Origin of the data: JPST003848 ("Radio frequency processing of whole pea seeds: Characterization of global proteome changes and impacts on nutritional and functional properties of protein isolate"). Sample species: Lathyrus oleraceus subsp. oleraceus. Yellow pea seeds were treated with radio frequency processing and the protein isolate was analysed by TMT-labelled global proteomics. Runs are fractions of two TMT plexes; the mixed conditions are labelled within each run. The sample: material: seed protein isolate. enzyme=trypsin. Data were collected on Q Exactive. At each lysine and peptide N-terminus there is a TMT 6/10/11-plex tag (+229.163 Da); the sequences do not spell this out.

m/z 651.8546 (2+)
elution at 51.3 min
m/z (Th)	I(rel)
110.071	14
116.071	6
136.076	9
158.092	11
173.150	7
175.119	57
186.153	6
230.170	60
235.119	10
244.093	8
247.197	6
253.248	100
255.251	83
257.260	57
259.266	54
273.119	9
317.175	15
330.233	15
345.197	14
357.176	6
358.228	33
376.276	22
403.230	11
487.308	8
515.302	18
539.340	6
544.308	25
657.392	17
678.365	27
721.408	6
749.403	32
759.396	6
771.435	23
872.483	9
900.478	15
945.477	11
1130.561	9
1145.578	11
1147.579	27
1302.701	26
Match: QWLNEIDR (very strong)
Precursor error: +1.2 ppm | Intensity explained: 38% | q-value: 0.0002 | Precursor neutral mass: 1301.695 Da
Peak annotations: {"y1": 175.119, "y3": 403.230, "y6": 759.396, "y7": 945.477, "b1": 358.228, "b2": 544.308, "b3": 657.392, "b4": 771.435, "b5": 900.478, "y1-17": 158.092, "y2-17": 273.119, "a1": 330.233, "a5": 872.483, "parent": 1302.701, "internal LNE": 357.176, "tag ion": 230.170}